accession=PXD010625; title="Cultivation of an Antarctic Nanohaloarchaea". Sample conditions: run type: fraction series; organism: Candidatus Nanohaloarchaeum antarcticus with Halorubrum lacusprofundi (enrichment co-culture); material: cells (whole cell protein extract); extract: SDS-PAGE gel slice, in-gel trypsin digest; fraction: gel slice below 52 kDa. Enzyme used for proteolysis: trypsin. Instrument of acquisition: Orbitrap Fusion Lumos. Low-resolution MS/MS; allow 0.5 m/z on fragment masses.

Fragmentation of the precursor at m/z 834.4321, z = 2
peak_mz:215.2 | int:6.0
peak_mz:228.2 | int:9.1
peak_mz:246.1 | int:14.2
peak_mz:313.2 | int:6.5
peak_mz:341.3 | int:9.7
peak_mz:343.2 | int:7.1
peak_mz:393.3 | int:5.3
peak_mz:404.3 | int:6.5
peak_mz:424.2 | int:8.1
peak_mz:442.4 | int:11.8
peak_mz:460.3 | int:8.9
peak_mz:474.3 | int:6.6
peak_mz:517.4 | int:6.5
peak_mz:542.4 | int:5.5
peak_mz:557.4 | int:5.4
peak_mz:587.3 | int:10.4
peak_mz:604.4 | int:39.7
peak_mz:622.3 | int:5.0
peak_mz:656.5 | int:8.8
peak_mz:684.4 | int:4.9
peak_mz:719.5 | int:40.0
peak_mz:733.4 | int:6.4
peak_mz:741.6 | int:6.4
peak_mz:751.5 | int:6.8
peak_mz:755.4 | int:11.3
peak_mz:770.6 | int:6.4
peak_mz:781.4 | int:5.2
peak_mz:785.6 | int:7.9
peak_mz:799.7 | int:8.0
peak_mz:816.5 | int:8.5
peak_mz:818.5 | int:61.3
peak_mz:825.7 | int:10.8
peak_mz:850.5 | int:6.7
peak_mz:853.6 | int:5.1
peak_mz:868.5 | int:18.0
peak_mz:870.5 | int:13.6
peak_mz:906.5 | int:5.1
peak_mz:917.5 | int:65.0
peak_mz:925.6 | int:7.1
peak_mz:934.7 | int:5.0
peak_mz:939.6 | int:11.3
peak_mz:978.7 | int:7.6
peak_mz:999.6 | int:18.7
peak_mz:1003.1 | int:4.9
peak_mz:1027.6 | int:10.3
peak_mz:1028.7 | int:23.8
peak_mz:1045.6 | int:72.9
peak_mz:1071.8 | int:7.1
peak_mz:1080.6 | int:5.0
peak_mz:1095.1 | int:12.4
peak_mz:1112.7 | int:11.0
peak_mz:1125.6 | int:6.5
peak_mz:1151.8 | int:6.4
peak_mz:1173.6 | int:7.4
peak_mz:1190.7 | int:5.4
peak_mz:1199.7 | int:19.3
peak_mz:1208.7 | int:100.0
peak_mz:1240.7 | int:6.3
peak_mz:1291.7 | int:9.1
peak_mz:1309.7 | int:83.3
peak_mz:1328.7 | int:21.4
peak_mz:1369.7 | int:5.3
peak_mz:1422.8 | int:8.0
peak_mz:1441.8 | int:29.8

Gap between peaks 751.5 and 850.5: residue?
With a residue mass of 99.1, valine (V) matches the gap of 99.0.

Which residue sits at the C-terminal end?
It is arginine (R).

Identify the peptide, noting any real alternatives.
SGTLTYQVVSNLTER
How sure: confident, 99%

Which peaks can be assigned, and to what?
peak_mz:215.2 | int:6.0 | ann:n/a
peak_mz:228.2 | int:9.1 | ann:b3-H2O
peak_mz:246.1 | int:14.2 | ann:b3
peak_mz:313.2 | int:6.5 | ann:n/a
peak_mz:341.3 | int:9.7 | ann:b4-H2O
peak_mz:343.2 | int:7.1 | ann:n/a
peak_mz:393.3 | int:5.3 | ann:n/a
peak_mz:404.3 | int:6.5 | ann:n/a
peak_mz:424.2 | int:8.1 | ann:n/a
peak_mz:442.4 | int:11.8 | ann:b5-H2O
peak_mz:460.3 | int:8.9 | ann:b5
peak_mz:474.3 | int:6.6 | ann:n/a
peak_mz:517.4 | int:6.5 | ann:n/a
peak_mz:542.4 | int:5.5 | ann:n/a
peak_mz:557.4 | int:5.4 | ann:n/a
peak_mz:587.3 | int:10.4 | ann:n/a
peak_mz:604.4 | int:39.7 | ann:n/a
peak_mz:622.3 | int:5.0 | ann:n/a
peak_mz:656.5 | int:8.8 | ann:n/a
peak_mz:684.4 | int:4.9 | ann:n/a
peak_mz:719.5 | int:40.0 | ann:y6
peak_mz:733.4 | int:6.4 | ann:b7-H2O
peak_mz:741.6 | int:6.4 | ann:n/a
peak_mz:751.5 | int:6.8 | ann:b7
peak_mz:755.4 | int:11.3 | ann:n/a
peak_mz:770.6 | int:6.4 | ann:n/a
peak_mz:781.4 | int:5.2 | ann:n/a
peak_mz:785.6 | int:7.9 | ann:n/a
peak_mz:799.7 | int:8.0 | ann:n/a
peak_mz:816.5 | int:8.5 | ann:n/a
peak_mz:818.5 | int:61.3 | ann:y7
peak_mz:825.7 | int:10.8 | ann:prec-H2O^2
peak_mz:850.5 | int:6.7 | ann:b8
peak_mz:853.6 | int:5.1 | ann:n/a
peak_mz:868.5 | int:18.0 | ann:n/a
peak_mz:870.5 | int:13.6 | ann:n/a
peak_mz:906.5 | int:5.1 | ann:n/a
peak_mz:917.5 | int:65.0 | ann:y8
peak_mz:925.6 | int:7.1 | ann:n/a
peak_mz:934.7 | int:5.0 | ann:n/a
peak_mz:939.6 | int:11.3 | ann:n/a
peak_mz:978.7 | int:7.6 | ann:n/a
peak_mz:999.6 | int:18.7 | ann:n/a
peak_mz:1003.1 | int:4.9 | ann:n/a
peak_mz:1027.6 | int:10.3 | ann:y9-H2O
peak_mz:1028.7 | int:23.8 | ann:y9-NH3
peak_mz:1045.6 | int:72.9 | ann:y9
peak_mz:1071.8 | int:7.1 | ann:n/a
peak_mz:1080.6 | int:5.0 | ann:n/a
peak_mz:1095.1 | int:12.4 | ann:n/a
peak_mz:1112.7 | int:11.0 | ann:n/a
peak_mz:1125.6 | int:6.5 | ann:n/a
peak_mz:1151.8 | int:6.4 | ann:n/a
peak_mz:1173.6 | int:7.4 | ann:n/a
peak_mz:1190.7 | int:5.4 | ann:y10-H2O
peak_mz:1199.7 | int:19.3 | ann:n/a
peak_mz:1208.7 | int:100.0 | ann:y10
peak_mz:1240.7 | int:6.3 | ann:n/a
peak_mz:1291.7 | int:9.1 | ann:y11-H2O
peak_mz:1309.7 | int:83.3 | ann:y11
peak_mz:1328.7 | int:21.4 | ann:n/a
peak_mz:1369.7 | int:5.3 | ann:n/a
peak_mz:1422.8 | int:8.0 | ann:y12
peak_mz:1441.8 | int:29.8 | ann:n/a

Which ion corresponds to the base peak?
Assignment for m/z 1208.7: y10, i.e. the last 10 residues (YQVVSNLTER), charge 1+.

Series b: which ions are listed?
b3, b5, b7 and b8.

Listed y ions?
y6, y7, y8, y9, y10, y11 and y12.

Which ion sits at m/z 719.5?
Assignment for m/z 719.5: y6, i.e. the last 6 residues (SNLTER), charge 1+.